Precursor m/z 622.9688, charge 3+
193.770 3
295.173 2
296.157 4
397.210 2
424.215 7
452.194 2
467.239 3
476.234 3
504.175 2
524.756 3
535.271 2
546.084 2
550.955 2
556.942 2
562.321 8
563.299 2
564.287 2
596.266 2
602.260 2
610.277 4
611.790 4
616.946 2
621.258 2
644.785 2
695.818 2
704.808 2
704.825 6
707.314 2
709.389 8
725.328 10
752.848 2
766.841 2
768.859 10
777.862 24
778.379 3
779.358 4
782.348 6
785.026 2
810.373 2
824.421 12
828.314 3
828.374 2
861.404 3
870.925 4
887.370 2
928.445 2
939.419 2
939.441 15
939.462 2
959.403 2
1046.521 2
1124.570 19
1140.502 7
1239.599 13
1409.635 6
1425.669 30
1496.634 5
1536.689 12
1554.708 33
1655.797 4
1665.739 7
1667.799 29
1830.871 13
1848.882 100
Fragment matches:
  562.321 y6
  709.389 y7 +F
  824.421 y8 +D
  939.441 y9 +D
  1124.570 y11 +GK
  1239.599 y12 +D
  1425.669 y13 +W
  1554.708 y14 +E
  777.862 y14 2+
  1667.799 y15 +I
  928.445 b8
  725.328 b13 2+
  611.790 y12-NH3 2+
  704.825 y13-NH3 2+
  1536.689 y14-H2O
  768.859 y14-H2O 2+
  861.404 y16-NH3 2+
  295.173 b3-H2O
  296.157 b3-NH3
  424.215 b4-H2O
  782.348 b7-H2O
  1140.502 b10-H2O
  644.785 b11-NH3 2+
  766.841 b14-H2O 2+
Match: QAIEWDGKDDFGSTVAK
Confidence: 99%
PTMs: none | Bond coverage: 10 of 16 | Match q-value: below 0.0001

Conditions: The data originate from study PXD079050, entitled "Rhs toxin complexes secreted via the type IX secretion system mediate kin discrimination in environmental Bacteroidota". The sample is from Chryseobacterium nematophagum. Experimental condition: material: culture supernatant (secreted proteins); genotype: wild type; time: overnight culture; extract: TCA precipitation. The peptides come from proteins digested with trypsin. Acquired on timsTOF HT.